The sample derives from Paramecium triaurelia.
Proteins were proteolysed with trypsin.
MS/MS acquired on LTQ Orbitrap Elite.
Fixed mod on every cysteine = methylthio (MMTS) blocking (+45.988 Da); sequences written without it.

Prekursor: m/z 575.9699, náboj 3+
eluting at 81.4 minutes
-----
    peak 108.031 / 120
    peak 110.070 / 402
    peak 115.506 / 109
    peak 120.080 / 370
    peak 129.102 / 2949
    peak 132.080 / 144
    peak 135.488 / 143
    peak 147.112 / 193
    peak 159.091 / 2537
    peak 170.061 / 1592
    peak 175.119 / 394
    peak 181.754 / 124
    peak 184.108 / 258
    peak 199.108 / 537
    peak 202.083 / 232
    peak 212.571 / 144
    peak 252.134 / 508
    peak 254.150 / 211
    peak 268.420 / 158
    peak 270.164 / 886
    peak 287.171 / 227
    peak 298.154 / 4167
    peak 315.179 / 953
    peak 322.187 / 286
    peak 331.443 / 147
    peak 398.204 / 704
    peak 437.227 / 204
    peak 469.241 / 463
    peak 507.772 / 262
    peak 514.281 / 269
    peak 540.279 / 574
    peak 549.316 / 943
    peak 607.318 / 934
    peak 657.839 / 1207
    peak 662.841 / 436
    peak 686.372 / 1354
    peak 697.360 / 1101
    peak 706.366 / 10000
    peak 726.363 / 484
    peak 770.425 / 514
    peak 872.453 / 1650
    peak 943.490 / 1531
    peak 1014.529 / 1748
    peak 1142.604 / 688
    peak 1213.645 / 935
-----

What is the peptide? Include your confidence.
WKPTAQAAWHNIFR 0.99

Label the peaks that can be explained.
imm(H) 110.070
imm(F) 120.080
imm(W) 159.091
y1 175.119
int(PT) 199.108
b2-NH3 298.154
b2 315.179
y2 322.187
int(PTAQ) 398.204
int(PTAQA) 469.241
y8++ 507.772
int(PTAQAA) 540.279
y4 549.316
y10++ 607.318
y11++ 657.839
y5 686.372
y12-H2O++ 697.360
y12++ 706.366
y13++ 770.425
y6 872.453
y7 943.490
y8 1014.529

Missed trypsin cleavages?
The peptide contains none.